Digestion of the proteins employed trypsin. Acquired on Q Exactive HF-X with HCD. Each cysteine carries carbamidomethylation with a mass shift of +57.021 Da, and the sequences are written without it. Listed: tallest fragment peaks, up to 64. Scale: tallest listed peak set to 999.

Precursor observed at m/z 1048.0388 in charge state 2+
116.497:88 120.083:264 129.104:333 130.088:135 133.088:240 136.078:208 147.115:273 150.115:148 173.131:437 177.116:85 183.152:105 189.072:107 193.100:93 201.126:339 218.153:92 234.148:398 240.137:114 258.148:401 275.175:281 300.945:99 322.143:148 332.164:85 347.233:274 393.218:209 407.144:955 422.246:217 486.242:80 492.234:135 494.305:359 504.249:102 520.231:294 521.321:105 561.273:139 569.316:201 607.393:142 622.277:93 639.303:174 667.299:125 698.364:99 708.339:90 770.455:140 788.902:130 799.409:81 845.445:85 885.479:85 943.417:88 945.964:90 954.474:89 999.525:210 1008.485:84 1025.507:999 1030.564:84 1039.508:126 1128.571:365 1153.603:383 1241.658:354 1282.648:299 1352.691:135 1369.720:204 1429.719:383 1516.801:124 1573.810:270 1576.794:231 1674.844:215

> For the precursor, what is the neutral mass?
With 1.00728 as the proton mass, (m/z − 1.00728) × 2 = 2094.063 Da.

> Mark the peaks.
147.12 = y1 | 234.15 = y2 | 347.23 = y3 | 494.31 = y4 | 607.39 = y5 | 770.46 = y6 | 885.48 = y7 | 999.53 = y8 | 1128.57 = y9 | 1241.66 = y10 | 1369.72 = y11 | 1516.80 = y12 | 1573.81 = y13 | 201.13 = b2 | 258.15 = b3 | 129.10 = y1-18 | 130.09 = y1-17 | 1352.69 = y11-17 | 240.14 = b3-18 | 504.25 = b5-18 | 561.27 = b6-18 | 708.34 = b7-18 | 173.13 = a2 | 322.14 = internal-GYT | 120.08 = immonium F | 136.08 = immonium Y

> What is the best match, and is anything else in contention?
1. TVGYTGFQLENDYLFLSK 99%
Probable second peptide in the scan: GM(+15.99)WLFYEKPETEFFGAK/2 at m/z 1048.51, with 218.15 = y2 | 275.18 = y3 | 422.25 = y4 | 569.32 = y5 | 698.36 = y6 | 799.41 = y7 | 943.42 = b7 | 1025.51 = y9 | 1153.60 = y10 | 1282.65 = y11